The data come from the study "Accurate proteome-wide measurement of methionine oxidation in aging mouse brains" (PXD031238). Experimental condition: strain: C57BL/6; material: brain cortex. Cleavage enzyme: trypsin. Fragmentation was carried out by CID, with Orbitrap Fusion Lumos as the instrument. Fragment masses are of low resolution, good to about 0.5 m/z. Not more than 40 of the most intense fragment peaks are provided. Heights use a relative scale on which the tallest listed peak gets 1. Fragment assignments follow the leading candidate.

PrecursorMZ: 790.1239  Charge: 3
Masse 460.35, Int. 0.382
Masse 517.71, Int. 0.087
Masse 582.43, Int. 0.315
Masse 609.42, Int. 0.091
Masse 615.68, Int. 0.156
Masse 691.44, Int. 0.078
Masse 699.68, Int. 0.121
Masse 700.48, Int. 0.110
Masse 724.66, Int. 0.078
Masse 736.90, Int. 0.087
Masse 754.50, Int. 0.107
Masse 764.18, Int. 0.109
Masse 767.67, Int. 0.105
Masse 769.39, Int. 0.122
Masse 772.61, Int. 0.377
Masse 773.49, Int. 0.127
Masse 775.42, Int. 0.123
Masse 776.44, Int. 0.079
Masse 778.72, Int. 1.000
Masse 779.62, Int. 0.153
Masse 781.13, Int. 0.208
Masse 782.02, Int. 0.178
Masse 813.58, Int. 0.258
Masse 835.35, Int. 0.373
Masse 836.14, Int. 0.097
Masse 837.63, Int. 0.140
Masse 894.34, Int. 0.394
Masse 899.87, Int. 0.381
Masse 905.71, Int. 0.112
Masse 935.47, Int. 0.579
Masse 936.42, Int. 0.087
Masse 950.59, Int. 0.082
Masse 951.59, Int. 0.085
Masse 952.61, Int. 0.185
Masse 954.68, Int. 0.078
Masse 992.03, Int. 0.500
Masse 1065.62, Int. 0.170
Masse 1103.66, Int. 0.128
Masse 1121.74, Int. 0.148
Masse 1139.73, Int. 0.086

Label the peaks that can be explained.
| m/z | ion |
|---|---|
| 582.43 | y5 |
| 905.71 | y8 |
| 517.71 | y9++ |
| 615.68 | y11++ |
| 778.72 | y14++ |
| 835.35 | y15++ |
| 899.87 | y16++ |
| 935.47 | y17++ |
| 992.03 | y18++ |
| 813.58 | b8 |
| 1139.73 | b11 |
| 781.13 | b15++ |
| 837.63 | b16++ |
| 894.34 | b17++ |
| 1121.74 | b11-H2O |

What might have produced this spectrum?
DASILAEIPTQPVKPLIPPVNR
ID confidence: 0.99
Close rivals: n/a

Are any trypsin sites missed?
None.